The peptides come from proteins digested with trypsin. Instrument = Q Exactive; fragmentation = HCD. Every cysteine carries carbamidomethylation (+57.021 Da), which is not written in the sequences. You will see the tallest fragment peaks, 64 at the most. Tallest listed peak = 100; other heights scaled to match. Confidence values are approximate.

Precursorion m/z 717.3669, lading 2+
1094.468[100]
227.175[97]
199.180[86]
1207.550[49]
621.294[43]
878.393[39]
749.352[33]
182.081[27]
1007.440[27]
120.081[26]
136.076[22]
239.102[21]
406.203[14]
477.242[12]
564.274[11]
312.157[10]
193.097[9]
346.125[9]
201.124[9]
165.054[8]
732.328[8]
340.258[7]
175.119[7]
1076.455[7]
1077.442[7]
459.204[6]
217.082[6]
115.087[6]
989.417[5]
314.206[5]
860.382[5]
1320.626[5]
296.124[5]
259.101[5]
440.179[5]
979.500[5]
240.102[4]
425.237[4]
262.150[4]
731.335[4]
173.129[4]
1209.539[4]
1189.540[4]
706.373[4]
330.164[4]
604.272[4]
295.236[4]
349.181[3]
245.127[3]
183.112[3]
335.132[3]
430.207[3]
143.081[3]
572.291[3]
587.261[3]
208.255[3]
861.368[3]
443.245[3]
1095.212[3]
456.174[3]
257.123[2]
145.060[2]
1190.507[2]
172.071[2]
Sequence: ILISEEQGSAGSSR
Probability: 0.99
PTMs: none; Elemental formula: C58H100N18O24; Monoisotopic mass: 1432.7158 Da; Order taken from the database: none
Matched peaks: 1094.468 (y11) | 227.175 (b2) | 199.180 (a2) | 1207.550 (y12) | 621.294 (y7) | 878.393 (y9) | 749.352 (y8) | 1007.440 (y10) | 406.203 (y4) | 477.242 (y5) | 564.274 (y6) | 312.157 (ISE-H2O internal) | 346.125 (SEE internal) | 201.124 (IS internal) | 732.328 (y8-NH3) | 340.258 (b3) | 175.119 (y1) | 1076.455 (y11-H2O) | 1077.442 (y11-NH3) | 459.204 (ISEE internal) | 217.082 (SE internal) | 989.417 (y10-H2O) | 314.206 (LIS internal) | 860.382 (y9-H2O) | 1320.626 (y13) | 262.150 (y2) | 731.335 (y8-H2O) | 173.129 (IS-CO internal) | 1189.540 (y12-H2O) | 330.164 (ISE internal) | 349.181 (y3) | 245.127 (y2-NH3) | 183.112 (IS-H2O internal) | 861.368 (y9-NH3) | 443.245 (LISE internal) | 145.060 (GS internal)